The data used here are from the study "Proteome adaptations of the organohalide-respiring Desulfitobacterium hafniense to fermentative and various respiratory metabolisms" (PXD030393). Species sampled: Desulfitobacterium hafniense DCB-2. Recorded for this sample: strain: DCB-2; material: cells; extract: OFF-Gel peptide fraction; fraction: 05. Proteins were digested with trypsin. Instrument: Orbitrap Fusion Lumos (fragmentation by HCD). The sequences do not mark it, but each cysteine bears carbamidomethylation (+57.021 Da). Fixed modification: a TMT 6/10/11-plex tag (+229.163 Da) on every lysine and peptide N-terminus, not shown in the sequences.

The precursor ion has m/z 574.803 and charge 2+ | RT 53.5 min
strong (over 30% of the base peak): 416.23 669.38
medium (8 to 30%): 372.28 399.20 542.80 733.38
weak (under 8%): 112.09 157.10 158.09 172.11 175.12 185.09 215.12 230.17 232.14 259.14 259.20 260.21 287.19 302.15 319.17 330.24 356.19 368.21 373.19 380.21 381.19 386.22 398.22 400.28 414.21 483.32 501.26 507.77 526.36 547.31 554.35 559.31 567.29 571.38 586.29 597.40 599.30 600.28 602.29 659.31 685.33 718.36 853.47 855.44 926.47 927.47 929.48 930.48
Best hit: GLM[Oxidation]ADPSGR, probability 99%
Modifications: oxidation on M3
Formula: C44[13C]4H82N13[15N]O16S
Cleavages seen: 7 of 8
Protein match: DNA-directed RNA polymerase subunit beta' (rpoC, Q250N9)
Order not shown by the fragments: A4-D5
Peak identities:
  112.09 immonium R-17
  157.10 int(PS-28)
  158.09 y1-17
  175.12 y1
  185.09 int(PS)
  215.12 y2-17
  230.17 tag ion
  232.14 y2
  259.20 a1
  287.19 b1
  302.15 y3-17
  319.17 y3
  372.28 a2
  398.22 y4-18
  399.20 y4-17
  400.28 b2
  416.23 y4
  483.32 b3-64
  542.80 parent-64^2
  547.31 b3
  554.35 b4-64
  602.29 y6
  669.38 b5-64
  685.33 y7-64
  733.38 b5
  853.47 b7-64